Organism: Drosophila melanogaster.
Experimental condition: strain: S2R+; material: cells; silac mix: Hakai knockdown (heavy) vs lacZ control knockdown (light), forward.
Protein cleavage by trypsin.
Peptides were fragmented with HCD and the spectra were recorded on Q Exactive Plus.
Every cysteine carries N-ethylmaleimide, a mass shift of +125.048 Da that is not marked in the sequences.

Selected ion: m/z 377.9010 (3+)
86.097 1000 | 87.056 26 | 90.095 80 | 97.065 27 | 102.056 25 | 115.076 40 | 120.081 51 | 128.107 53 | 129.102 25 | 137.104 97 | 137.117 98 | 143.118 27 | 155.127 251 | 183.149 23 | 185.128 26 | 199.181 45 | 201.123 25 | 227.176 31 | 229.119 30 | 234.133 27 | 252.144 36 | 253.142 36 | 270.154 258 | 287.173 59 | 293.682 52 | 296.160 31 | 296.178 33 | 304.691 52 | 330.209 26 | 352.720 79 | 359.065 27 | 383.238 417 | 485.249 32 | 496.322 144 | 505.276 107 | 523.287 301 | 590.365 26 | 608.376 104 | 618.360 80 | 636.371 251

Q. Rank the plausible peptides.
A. ER(+10)INLLLDK(+8) [0.99]

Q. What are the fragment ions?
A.
  86.097 L/I immonium
  87.056 N immonium
  102.056 a1
  137.117 y1-H2O
  155.127 y1
  199.181 int. LL-CO
  201.123 int. LD-CO
  227.176 int. LL
  229.119 int. LD
  252.144 y2-H2O
  253.142 b4-H2O^2+
  270.154 y2
  296.160 b2
  383.238 y3
  496.322 y4
  505.276 b4-H2O
  523.287 b4
  608.376 a5
  618.360 b5-H2O
  636.371 b5